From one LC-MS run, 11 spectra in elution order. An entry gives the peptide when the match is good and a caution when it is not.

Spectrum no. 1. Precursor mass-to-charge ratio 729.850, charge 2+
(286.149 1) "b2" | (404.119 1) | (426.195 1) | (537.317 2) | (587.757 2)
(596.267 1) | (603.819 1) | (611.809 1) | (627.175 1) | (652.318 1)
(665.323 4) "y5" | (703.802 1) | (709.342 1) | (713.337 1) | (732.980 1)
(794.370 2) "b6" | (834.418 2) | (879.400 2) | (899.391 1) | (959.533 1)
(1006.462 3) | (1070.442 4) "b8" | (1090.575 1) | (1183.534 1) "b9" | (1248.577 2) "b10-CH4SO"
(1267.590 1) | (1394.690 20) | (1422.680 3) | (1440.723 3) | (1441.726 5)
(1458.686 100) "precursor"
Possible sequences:
  EREHLEM[Oxidation]ELEK: probable, 90%
Explained intensity: 66%
Observed mass: 1457.685 Da

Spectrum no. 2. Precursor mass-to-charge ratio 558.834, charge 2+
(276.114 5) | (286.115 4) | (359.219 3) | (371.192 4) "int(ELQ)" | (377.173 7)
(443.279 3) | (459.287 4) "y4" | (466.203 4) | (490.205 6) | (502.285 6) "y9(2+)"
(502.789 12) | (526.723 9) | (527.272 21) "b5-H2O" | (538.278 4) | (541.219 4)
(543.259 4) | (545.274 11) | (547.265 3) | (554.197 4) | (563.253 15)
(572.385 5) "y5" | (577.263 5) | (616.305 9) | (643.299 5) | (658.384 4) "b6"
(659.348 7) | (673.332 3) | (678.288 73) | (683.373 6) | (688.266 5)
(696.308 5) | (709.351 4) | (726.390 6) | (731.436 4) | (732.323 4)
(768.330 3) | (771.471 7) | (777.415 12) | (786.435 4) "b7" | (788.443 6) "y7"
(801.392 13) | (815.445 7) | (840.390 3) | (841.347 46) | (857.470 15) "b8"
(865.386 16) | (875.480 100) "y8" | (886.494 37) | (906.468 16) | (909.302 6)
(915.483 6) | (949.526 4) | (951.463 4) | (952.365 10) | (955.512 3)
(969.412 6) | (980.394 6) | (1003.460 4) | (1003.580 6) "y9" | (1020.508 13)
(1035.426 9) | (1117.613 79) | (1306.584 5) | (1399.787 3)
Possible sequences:
  LKSSELQAIK: confident, 99%
Explained intensity: 24%
Observed mass: 1115.653 Da

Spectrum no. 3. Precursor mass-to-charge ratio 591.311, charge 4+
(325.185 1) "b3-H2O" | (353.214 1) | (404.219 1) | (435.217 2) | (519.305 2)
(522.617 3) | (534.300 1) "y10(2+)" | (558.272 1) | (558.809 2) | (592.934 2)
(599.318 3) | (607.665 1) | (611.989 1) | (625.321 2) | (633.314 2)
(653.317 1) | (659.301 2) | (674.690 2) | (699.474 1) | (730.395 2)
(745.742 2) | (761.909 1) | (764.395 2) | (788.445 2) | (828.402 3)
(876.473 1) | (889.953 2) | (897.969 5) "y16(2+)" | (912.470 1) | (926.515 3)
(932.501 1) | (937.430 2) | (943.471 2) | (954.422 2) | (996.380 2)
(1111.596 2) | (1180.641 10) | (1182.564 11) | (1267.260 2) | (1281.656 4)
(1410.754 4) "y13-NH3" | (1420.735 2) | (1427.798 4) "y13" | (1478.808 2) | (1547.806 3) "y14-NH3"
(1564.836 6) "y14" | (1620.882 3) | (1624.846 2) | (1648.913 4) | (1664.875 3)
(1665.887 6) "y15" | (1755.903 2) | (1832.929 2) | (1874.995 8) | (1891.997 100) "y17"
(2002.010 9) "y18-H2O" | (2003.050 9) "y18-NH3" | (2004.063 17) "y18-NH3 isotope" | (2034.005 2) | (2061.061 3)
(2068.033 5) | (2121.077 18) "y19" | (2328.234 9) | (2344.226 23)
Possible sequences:
  QLTQPETHFGREPAAAISRPR: probable, 90%
Explained intensity: 54%
Observed mass: 2361.215 Da

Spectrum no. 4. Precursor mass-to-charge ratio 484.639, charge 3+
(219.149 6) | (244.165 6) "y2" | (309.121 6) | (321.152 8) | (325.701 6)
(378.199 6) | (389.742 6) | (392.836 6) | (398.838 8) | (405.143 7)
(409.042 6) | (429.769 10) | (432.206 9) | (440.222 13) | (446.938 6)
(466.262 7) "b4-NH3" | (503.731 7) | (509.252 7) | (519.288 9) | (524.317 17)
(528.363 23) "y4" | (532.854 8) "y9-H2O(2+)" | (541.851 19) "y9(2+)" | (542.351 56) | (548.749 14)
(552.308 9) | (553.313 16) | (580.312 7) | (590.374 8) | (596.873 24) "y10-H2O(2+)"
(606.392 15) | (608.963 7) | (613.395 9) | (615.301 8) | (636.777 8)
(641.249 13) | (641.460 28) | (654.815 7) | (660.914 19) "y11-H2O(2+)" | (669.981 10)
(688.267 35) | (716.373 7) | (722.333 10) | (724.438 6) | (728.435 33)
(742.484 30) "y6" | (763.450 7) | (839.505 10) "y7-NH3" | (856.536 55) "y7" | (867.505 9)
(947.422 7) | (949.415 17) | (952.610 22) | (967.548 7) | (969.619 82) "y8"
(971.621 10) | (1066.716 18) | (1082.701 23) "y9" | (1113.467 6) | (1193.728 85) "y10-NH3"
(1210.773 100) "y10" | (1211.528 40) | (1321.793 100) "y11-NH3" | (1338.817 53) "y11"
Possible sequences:
  IQQLLNTLKRPK: confident, 99%
Explained intensity: 52%
Observed mass: 1450.895 Da

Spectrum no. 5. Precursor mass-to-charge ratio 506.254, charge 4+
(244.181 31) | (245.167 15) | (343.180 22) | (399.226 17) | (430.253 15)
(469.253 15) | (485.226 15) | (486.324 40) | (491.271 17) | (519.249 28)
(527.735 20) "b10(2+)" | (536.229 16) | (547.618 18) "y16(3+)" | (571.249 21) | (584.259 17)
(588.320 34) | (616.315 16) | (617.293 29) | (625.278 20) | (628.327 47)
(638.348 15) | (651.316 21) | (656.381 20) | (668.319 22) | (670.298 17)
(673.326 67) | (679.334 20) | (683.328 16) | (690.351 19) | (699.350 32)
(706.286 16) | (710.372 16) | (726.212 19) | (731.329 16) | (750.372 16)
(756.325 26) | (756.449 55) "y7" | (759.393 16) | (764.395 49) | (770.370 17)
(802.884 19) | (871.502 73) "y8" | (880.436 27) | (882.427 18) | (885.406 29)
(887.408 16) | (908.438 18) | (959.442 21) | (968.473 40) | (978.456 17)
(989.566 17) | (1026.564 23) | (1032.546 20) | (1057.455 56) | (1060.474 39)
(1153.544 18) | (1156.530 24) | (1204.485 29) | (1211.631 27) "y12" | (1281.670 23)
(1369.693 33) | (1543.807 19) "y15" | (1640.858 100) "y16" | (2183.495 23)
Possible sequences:
  FSM[Oxidation]PGFKGEGPDGDVKLPK: probable, 90%
Explained intensity: 19%
Observed mass: 2020.987 Da

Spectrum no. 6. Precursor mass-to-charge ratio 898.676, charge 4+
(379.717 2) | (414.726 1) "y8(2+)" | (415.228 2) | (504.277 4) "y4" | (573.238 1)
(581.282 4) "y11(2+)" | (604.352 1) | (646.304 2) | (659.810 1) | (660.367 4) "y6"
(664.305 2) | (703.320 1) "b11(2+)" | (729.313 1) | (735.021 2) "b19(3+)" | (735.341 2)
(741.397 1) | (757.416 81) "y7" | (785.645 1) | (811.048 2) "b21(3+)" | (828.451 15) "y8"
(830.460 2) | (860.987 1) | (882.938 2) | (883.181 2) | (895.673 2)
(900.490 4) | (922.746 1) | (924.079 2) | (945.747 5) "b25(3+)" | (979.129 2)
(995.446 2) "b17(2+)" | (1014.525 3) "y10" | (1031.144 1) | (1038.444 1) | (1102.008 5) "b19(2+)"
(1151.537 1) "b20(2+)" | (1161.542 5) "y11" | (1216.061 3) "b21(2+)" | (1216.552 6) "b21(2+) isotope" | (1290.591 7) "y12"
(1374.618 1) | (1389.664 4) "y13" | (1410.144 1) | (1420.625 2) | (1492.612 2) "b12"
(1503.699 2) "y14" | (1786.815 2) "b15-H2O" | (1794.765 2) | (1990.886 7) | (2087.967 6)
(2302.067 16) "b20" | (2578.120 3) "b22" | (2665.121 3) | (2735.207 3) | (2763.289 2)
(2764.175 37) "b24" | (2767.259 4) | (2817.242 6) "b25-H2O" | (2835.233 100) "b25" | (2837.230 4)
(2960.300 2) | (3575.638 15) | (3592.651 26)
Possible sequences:
  KNHEEEM[Oxidation]KEFSSQLAGQVNVEM[Oxidation]DAAPGVDLTR: probable, 90%
Explained intensity: 73%
Observed mass: 3590.675 Da

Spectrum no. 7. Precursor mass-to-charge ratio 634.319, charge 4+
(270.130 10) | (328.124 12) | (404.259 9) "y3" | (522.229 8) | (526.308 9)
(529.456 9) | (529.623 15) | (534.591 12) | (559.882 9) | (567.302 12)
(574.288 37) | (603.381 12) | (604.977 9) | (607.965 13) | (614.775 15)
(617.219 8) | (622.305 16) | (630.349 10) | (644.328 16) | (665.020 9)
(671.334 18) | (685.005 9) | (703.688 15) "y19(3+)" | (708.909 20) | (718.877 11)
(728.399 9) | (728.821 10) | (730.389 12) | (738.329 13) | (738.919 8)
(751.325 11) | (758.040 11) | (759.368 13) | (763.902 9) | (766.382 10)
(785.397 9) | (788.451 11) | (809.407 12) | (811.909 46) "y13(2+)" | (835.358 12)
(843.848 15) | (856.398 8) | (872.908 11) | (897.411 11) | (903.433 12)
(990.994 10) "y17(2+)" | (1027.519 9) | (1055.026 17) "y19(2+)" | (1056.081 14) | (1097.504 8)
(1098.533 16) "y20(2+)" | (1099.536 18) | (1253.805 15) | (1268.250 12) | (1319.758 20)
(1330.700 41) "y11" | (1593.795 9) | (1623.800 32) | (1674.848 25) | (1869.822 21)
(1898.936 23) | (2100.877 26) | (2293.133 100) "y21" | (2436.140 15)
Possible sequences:
  AAVPSGASTGIYEALELRDNDKTR: probable, 90%
Explained intensity: 25%
Observed mass: 2533.247 Da

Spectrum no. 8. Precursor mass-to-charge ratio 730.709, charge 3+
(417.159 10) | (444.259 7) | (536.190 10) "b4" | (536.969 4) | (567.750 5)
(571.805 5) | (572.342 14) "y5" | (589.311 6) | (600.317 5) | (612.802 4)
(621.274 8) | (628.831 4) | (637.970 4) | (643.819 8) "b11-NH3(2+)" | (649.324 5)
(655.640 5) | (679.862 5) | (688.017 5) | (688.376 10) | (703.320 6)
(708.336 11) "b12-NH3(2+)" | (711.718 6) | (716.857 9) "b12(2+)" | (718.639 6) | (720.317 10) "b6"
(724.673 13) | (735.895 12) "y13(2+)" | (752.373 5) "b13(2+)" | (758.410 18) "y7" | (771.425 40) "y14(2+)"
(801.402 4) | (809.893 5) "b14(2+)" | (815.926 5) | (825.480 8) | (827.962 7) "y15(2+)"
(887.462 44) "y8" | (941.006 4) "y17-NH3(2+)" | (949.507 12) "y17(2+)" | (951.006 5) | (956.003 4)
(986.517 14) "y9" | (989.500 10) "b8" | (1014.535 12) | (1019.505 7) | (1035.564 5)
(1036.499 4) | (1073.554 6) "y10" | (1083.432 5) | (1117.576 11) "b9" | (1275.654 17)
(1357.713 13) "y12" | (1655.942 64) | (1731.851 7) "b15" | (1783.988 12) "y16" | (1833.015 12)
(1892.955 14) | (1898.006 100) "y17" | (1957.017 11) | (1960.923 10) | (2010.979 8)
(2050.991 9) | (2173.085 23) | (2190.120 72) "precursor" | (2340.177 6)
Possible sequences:
  YENELALRQSVEADINGLR: confident, 99%
Explained intensity: 56%
Observed mass: 2189.105 Da

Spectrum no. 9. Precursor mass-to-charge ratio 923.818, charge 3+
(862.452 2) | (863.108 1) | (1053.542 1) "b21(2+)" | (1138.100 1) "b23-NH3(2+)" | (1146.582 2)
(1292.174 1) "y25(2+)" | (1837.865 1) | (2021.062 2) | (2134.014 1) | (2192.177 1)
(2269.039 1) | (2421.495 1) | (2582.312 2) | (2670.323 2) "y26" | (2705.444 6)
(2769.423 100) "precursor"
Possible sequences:
  VSGPDLDLNLKGPSLKGDLDASVPSM[Oxidation]K: possible, 60%
Observed mass: 2768.432 Da

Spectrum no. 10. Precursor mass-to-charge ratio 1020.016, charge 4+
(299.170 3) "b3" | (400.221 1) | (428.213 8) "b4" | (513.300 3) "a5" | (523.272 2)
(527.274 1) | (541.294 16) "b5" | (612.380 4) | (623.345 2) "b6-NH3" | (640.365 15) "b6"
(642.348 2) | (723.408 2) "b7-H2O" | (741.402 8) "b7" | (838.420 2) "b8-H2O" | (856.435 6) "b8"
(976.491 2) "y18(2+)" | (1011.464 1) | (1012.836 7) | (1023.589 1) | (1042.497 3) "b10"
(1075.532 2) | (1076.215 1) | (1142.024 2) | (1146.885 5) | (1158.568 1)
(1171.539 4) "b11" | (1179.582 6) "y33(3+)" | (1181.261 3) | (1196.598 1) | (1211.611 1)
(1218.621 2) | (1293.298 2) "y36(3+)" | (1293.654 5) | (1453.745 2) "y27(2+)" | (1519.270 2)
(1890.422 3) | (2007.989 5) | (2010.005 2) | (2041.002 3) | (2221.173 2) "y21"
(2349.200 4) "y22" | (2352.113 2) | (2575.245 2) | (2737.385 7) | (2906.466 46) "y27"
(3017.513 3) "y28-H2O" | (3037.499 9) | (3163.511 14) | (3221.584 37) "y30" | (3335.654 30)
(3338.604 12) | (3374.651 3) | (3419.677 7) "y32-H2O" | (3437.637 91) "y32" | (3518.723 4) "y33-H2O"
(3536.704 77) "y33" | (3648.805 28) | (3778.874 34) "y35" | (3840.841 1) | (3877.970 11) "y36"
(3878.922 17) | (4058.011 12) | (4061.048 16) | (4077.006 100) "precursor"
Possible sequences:
  AQVEIVTDGEEPAEM[Oxidation]IQVLGPKPALKEGNPEEDLTADK: probable, 90%
Explained intensity: 71%
Observed mass: 4076.035 Da

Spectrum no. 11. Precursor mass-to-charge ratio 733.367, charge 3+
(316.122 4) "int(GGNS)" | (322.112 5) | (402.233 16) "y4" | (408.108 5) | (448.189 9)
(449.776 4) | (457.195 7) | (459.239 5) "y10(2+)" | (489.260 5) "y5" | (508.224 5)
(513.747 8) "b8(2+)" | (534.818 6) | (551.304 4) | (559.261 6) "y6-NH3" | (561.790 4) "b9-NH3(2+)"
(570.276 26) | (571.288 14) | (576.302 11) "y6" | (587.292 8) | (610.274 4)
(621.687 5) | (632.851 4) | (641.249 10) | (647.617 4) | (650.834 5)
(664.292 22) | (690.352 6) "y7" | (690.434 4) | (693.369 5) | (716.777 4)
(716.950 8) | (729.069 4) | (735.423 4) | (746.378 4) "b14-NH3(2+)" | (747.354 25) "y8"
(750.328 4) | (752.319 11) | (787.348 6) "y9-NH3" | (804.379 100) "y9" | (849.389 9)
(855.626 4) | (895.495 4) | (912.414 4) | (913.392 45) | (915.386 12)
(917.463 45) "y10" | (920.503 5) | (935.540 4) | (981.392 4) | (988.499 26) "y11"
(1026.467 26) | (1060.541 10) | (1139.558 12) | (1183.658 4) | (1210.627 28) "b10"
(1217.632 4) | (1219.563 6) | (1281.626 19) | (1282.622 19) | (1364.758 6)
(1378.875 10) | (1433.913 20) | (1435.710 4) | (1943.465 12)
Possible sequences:
  [Acetyl]-MRYVASYLLAALGGNSSPSAK: probable, 90%
Explained intensity: 41%
Observed mass: 2197.079 Da

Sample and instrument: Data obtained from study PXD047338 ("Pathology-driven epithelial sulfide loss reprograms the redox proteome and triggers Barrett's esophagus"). Sample source (organism): Homo sapiens. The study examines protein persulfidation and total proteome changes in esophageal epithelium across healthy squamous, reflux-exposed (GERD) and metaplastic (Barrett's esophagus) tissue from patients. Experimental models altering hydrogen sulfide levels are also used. Protease: trypsin. Tandem mass spectra were obtained on timsTOF Pro 2.